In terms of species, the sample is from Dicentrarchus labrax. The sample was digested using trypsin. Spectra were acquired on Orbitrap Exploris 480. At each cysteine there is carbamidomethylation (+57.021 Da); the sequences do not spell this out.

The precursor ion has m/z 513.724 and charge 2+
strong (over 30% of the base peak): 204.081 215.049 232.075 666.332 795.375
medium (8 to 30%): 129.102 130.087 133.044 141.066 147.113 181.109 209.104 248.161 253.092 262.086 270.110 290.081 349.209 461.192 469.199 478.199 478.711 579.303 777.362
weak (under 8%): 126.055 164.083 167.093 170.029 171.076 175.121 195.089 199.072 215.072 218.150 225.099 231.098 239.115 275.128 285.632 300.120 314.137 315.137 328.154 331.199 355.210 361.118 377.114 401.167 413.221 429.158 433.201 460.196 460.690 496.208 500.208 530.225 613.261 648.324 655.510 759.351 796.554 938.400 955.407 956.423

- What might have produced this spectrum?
  ACESTETTK
P(correct): 99%

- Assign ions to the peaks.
  147.113 = y1 +K, 248.161 = y2 +T, 349.209 = y3 +T, 579.303 = y5 +TE, 666.332 = y6 +S, 795.375 = y7 +E, 955.407 = y8 +C, 232.075 = b2 +AC, 361.118 = b3 +E, 129.102 = y1-H2O, 130.087 = y1-NH3, 331.199 = y3-H2O, 648.324 = y6-H2O, 777.362 = y7-H2O, 469.199 = y8-H2O 2+, 204.081 = a2, 231.098 = internal TE, 262.086 = internal CE-CO, 290.081 = internal CE, 377.114 = internal CES, 133.044 = immonium C(cam)

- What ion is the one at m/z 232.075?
  The peak at m/z 232.075 is the ion b2, which here means the first 2 residues (AC), charge 1+.

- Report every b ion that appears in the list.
  b2 and b3.